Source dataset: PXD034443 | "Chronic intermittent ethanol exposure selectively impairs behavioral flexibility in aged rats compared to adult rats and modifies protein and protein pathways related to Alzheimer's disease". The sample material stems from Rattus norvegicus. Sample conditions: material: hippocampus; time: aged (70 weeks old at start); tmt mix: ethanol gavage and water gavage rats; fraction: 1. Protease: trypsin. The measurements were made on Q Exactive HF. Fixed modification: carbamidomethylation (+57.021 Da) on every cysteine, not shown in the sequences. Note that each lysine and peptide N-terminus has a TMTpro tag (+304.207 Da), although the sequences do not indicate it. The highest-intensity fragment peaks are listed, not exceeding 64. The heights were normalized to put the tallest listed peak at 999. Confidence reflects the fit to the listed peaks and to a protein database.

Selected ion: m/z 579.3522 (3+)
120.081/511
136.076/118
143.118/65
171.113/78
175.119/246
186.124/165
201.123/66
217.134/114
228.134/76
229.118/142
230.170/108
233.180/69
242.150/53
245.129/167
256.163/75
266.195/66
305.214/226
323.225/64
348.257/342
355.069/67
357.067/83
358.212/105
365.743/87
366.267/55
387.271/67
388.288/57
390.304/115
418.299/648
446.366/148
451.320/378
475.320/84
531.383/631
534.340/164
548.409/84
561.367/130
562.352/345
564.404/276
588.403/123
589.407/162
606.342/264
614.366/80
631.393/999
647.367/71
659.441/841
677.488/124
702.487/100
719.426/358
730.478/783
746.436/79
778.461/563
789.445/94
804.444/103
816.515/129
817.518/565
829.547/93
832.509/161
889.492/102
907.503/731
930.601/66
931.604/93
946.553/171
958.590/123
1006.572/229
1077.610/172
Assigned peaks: 175.119: y1 +R | 387.271: y3 +LV | 534.340: y4 +F | 631.393: y5 +P | 778.461: y6 +F | 907.503: y7 +E | 1006.572: y8 +V | 1077.610: y9 +A | 418.299: b1 +I | 531.383: b2 +L | 659.441: b3 +Q | 730.478: b4 +A | 829.547: b5 +V | 958.590: b6 +E | 614.366: y5-17 | 889.492: y7-18 | 390.304: a1 | 702.487: a4 | 930.601: a6 | 143.118: int(AV-28) | 171.113: int(AV) | 201.123: int(VE-28) | 217.134: int(FP-28) | 229.118: int(VE) | 242.150: int(LQ) | 245.129: int(FP) | 358.212: int(PFL) | 120.081: imm(F) | 305.214: tag ion
Peptide candidates:
1. ILQAVEFPFLVR (99%)
PTMs: only the fixed ones; Chemical formula: C78[13C]7H135N17[15N]2O19; Error: -0.5 ppm; Share of listed intensity explained: 61%; Protein match: cAMP-dependent protein kinase catalytic subunit beta (Prkacb, P68182); Location: 95-106; Species: Rattus norvegicus; Measured neutral mass: 1735.035 Da